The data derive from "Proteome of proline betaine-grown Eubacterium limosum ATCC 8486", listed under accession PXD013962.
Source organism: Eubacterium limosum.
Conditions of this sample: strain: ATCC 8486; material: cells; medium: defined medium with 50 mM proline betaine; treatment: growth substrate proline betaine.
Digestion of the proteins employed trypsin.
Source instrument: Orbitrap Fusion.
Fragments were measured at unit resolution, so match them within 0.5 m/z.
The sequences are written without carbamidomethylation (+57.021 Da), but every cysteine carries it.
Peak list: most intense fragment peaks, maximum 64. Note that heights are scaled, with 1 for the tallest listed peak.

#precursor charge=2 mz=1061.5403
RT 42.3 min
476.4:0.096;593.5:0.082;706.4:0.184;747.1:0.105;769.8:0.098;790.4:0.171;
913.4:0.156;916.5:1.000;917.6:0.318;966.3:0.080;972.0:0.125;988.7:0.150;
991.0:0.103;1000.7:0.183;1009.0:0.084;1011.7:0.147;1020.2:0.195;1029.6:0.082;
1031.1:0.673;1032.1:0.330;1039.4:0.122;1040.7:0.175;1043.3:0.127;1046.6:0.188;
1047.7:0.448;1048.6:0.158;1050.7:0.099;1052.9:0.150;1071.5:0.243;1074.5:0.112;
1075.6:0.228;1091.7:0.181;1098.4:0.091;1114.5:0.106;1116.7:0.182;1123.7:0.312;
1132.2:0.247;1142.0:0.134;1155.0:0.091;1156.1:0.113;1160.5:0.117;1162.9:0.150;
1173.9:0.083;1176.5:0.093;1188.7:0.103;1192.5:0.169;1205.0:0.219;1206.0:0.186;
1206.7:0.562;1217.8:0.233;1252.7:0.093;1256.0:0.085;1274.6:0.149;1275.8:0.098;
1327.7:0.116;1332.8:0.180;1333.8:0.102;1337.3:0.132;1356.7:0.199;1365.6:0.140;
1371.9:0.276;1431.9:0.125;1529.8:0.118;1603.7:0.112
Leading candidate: YVGEELVDGLMPLLTETSR [highly likely, 90%]
Formula: C93H152N22O32S; Mass error: -0.2 ppm; Cleavages seen: 7 of 18; Protein: Porphobilinogen deaminase (hemC, A0ABT5UPP7); Protein positions: 666-684; Taxon: Eubacterium limosum; Residues the ladder does not order: Y1-L6, G9-L10, P12-L13, T15-R19
Fragment matches: 916.5 y8, 1206.7 b11, 1047.7 y9, 917.6 y8+i, 1217.8 y11, 1075.6 b10, 706.4 y6, 1332.8 y12, 790.4 b7, 1048.6 y9+i, 1052.9 precursor-H2O^2, 1431.9 y13, 1529.8 b14, 1333.8 y12+i, 593.5 y5, 1029.6 y9-H2O